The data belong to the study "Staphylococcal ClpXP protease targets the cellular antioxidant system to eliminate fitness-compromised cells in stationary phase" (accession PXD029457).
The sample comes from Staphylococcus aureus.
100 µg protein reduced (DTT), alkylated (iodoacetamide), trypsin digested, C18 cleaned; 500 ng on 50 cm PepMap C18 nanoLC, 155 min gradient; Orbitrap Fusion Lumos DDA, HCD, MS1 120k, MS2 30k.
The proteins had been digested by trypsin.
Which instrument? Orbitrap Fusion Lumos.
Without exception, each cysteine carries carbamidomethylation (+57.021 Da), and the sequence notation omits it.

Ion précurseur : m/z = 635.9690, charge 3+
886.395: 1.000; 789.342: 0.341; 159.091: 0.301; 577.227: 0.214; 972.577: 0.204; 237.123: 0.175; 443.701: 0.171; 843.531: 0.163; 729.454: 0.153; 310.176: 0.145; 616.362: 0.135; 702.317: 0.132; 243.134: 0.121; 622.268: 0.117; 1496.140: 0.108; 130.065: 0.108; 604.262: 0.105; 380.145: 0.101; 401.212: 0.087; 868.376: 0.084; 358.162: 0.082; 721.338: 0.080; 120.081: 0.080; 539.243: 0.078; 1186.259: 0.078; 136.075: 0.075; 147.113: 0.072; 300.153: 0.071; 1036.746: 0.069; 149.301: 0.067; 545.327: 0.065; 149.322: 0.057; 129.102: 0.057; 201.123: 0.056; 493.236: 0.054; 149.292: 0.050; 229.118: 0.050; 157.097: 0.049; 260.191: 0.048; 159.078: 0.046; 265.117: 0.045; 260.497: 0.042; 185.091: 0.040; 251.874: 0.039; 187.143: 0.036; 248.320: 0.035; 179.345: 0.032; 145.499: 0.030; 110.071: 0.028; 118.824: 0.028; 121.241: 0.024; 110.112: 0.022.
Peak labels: y1 (147.113), y2 (310.176), y4 (539.243), y5 (702.317), y6 (789.342), y7 (886.395), y7++ (443.701), b2 (265.117), b3 (380.145), b4 (493.236), b5 (622.268), b6 (721.338), y1-H2O (129.102), y7-H2O (868.376), b5-H2O (604.262), a2 (237.123), int. PS-CO (157.097), int. PS (185.091), int. DI-CO (201.123), int. DI (229.118), int. IE (243.134), int. DIE (358.162), int. PSYND (577.227), immonium Y (136.075), immonium W (159.091)
Top candidate: TYDIEVWLPSYNDYK
Estimated probability: 0.50
Also possible: TYDLEVWLPSYNDYK (prob. 0.50)
The sequence fits with Ile and with Leu.